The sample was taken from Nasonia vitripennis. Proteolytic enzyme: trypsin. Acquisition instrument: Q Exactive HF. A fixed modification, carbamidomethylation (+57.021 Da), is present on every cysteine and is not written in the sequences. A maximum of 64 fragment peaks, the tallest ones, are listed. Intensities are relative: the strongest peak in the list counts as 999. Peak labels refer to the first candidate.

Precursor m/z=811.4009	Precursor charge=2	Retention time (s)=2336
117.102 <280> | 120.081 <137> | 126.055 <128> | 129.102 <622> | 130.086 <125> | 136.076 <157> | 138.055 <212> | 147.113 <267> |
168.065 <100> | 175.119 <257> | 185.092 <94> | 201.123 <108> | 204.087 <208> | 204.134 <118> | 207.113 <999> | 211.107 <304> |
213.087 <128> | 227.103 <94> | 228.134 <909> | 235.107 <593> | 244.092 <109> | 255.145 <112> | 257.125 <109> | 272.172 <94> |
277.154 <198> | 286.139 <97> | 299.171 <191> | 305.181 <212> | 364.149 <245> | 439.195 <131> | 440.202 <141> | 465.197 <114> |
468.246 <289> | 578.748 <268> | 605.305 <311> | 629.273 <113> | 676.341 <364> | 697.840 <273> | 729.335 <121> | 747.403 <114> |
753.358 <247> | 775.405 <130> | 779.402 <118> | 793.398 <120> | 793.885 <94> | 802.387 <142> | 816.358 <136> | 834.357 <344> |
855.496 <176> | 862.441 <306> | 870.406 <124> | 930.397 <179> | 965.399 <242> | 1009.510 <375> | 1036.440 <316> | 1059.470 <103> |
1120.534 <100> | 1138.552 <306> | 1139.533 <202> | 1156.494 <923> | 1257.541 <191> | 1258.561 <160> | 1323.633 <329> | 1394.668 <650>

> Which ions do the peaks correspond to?
147.113 -> y1 +K, 204.134 -> y2 +G, 305.181 -> y3 +T, 468.246 -> y4 +Y, 605.305 -> y5 +H, 676.341 -> y6 +A, 775.405 -> y7 +V, 862.441 -> y8 +S, 1009.510 -> y9 +F, 1138.552 -> y10 +E, 1323.633 -> y12 +GQ, 1394.668 -> y13 +A, 697.840 -> y13(2+), 228.134 -> b2 +VQ, 299.171 -> b3 +A, 129.102 -> y1-H2O, 130.086 -> y1-NH3, 1120.534 -> y10-H2O, 753.358 -> y14-NH3(2+), 211.107 -> b2-NH3, 257.125 -> int. QAG, 120.081 -> F immonium, 136.076 -> Y immonium

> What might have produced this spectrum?
1. VQAGQEFSVAHYTGK (very strong, 99%)
Likely interfering peptide: SFETPENSNSSYMK/2 at m/z 810.84, with 235.107 -> b2, 364.149 -> b3, 465.197 -> b4, 816.358 -> y7, 930.397 -> y8, 1156.494 -> y10, 1257.541 -> y11